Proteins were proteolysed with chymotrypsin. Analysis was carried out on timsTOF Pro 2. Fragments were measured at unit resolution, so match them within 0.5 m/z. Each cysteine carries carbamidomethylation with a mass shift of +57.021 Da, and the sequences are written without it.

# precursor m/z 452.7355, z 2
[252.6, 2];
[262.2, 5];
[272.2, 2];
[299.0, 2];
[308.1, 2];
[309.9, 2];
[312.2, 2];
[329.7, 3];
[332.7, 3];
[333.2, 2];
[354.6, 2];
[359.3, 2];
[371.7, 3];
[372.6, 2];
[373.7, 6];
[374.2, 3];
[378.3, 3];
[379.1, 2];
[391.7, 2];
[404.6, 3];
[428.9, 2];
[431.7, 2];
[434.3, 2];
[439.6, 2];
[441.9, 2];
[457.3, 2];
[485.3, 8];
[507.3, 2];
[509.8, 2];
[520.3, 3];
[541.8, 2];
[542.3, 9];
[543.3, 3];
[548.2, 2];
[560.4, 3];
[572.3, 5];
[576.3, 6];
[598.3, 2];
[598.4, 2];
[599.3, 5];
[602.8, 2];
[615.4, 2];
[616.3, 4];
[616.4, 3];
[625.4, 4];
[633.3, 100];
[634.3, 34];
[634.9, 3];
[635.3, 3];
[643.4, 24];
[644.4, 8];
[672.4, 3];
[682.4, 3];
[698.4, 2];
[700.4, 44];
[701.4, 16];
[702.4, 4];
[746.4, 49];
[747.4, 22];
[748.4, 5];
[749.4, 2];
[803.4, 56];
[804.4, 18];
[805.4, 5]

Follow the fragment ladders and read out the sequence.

Given a precursor m/z of 452.7355 and a charge of 2+, the neutral mass equals 903.456 Da.

y series read C-terminus first; origin at water plus a proton (19.018):
y2 262.2: +243.2 = a gap that may be D + K/Q, or E + N, or G + W, or R + S (this step gives no order)
y3 333.2: +71.0 = A
y5 576.3: +243.1 = a gap that may be D + K/Q, or E + N, or G + W, or R + S (this step gives no order)
y6 633.3: +57.0 = G
y7 746.4: +113.1 = L/I
y8 803.4: +57.0 = G
Remaining mass between the last y ion and MH+: 101.1 = T

We read the b series from the N-terminus, starting from a proton (1.007):
b 485.3: +484.3 = an unread stretch
b 572.3: +87.0 = S
b 643.4: +71.1 = A
b 700.4: +57.0 = G
Mass difference, last b ion to MH+ minus H2O: 186.1 = W

Between the cleavages of b 485.3 and y 576.3, by the precursor mass: 156.1 = R

Peptide match TGLGRSAGW; calc. mass 903.456 Da. Caveat: nothing in these steps tells L from I.

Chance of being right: 99%
Labelled peaks: y2 = 262.2 | y3 = 333.2 | y7²⁺ = 373.7 | a5 = 457.3 | b5 = 485.3 | b6 = 572.3 | y5 = 576.3 | y6-NH3 = 616.3 | b7-H2O = 625.4 | y6 = 633.3 | y6+i = 634.3 | b7 = 643.4 | b7+i = 644.4 | a8 = 672.4 | b8-H2O = 682.4 | b8 = 700.4 | b8+i = 701.4 | y7 = 746.4 | y7+i = 747.4 | y8 = 803.4 | y8+i = 804.4